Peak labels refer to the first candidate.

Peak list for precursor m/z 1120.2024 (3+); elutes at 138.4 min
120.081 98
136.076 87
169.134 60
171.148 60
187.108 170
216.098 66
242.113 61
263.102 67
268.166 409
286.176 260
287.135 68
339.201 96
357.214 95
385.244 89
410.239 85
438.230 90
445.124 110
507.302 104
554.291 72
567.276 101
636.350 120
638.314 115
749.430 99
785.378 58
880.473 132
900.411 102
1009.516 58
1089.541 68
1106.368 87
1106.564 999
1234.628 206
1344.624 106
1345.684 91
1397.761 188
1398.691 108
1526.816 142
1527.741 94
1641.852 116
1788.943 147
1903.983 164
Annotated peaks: y3 (507.302) | y4 (636.350) | y5 (749.430) | y6 (880.473) | y8 (1106.564) | y9 (1234.628) | y22^2+ (1344.624) | b2 (187.108) | b3 (286.176) | b4 (385.244) | b11 (1009.516) | y8-17 (1089.541) | b3-18 (268.166) | internal NT (216.098) | internal PSG (242.113) | internal FD (263.102) | internal ANT (287.135) | internal SVVA (357.214) | internal PSGPV (438.230) | internal PSGPVE (567.276) | internal PEMLEK[Carbamidomethyl] (785.378) | imm. F (120.081) | imm. Y (136.076)
Interpretation: VSVVANTPSGPVEAFDFDEYQPEMLEK[Carbamidomethyl]FR
Probability: 40%
Other possibilities: none of these (60%)

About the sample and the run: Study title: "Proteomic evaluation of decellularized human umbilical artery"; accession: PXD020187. Organism(s): Homo sapiens. The sample: material: umbilical artery; treatment: decellularized (CHAPS then SDS detergent). Proteins were digested with trypsin. Which instrument and fragmentation? LTQ and HCD.